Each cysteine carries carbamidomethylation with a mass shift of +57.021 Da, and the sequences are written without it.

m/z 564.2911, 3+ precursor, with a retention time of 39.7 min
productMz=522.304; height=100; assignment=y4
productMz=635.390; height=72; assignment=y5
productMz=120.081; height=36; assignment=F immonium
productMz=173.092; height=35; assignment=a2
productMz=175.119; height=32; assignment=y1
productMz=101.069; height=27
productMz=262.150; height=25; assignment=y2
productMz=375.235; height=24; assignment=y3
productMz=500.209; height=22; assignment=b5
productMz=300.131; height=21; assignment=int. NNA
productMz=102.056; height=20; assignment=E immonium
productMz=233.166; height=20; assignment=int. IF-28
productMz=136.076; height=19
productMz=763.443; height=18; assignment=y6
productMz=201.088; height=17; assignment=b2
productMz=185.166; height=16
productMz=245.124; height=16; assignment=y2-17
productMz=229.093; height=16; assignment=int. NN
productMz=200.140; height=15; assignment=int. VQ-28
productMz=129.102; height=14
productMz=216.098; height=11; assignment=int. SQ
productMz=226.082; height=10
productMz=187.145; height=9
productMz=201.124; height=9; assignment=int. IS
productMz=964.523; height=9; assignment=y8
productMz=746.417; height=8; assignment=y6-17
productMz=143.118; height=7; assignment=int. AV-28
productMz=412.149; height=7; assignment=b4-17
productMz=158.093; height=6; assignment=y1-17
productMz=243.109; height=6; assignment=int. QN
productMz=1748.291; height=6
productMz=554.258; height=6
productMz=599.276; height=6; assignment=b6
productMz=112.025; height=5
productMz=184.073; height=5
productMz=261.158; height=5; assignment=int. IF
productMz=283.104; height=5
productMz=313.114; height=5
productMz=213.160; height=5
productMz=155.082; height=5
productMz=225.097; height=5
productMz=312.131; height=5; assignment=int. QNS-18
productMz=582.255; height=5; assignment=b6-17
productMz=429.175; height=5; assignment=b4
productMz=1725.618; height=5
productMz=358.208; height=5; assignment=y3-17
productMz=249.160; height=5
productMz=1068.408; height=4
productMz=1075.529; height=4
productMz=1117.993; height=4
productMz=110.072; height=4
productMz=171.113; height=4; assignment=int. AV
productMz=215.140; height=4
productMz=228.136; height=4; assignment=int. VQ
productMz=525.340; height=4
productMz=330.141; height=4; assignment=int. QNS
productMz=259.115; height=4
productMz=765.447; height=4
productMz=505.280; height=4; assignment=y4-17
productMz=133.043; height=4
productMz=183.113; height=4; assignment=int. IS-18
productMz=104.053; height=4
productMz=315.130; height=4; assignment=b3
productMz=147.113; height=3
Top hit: AENNAVQNSQIFISR
Reliability: 0.99
Modifications: none; Chemical formula: C71H115N23O25; Matched intensity: 76%; From protein: Membrane protein insertase YidC (yidC, S6A9A8); Location: 290-304

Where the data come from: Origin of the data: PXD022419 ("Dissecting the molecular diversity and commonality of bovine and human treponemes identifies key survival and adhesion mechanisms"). Sample conditions: organism: Treponema pedis; material: cell pellet. For digestion, trypsin was used. These spectra were measured on Q Exactive.